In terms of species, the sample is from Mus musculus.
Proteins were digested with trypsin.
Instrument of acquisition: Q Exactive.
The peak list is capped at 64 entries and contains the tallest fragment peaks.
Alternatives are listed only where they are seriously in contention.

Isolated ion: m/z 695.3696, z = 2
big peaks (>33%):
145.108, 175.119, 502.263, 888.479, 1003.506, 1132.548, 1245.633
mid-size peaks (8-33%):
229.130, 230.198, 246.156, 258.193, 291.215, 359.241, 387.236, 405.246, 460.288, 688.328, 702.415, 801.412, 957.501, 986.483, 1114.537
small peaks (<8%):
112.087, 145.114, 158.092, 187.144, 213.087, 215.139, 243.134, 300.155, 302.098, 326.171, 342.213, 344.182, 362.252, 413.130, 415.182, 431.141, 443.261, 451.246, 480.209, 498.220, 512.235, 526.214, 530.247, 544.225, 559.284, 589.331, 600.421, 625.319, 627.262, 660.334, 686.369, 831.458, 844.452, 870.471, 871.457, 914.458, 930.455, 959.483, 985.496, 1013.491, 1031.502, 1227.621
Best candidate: [+144.1021]-LEN[+0.9840]GEIETIAR
Confidence in the match: high, 99%
Theoretical neutral mass: 1388.7269 Da | Error: -1.6 ppm | Intensity explained: 81% | Bonds covered: 10 of 10 | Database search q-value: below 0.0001 | Protein match: Adipocyte plasma membrane-associated protein (Apmap, Q9D7N9) | Taxon: Mus musculus | Measured neutral mass: 1388.725 Da | Stretches of unproven order: none
Peak assignments:
  112.087 imm R-17
  145.108 intact tag
  158.092 y1-17
  175.119 y1
  187.144 internal-TI-28
  215.139 internal-TI
  229.130 y2-17
  230.198 a1
  243.134 internal-EI
  246.156 y2
  258.193 b1
  300.155 internal-GEI
  302.098 internal-EN[+0.9840]G
  326.171 internal-IET-18
  342.213 y3-17
  344.182 internal-IET
  359.241 y3
  387.236 b2
  415.182 internal-N[+0.9840]GEI
  431.141 internal-EN[+0.9840]GE
  443.261 y4-17
  460.288 y4
  502.263 b3
  559.284 b4
  589.331 y5
  660.334 a5
  686.369 prec-18^2+
  688.328 b5
  702.415 y6
  801.412 b6
  831.458 y7
  870.471 y8-18
  871.457 y8-17
  888.479 y8
  930.455 b7
  985.496 y9-18
  986.483 y9-17
  1003.506 y9
  1013.491 b8-18
  1031.502 b8
  1114.537 y10-18
  1132.548 y10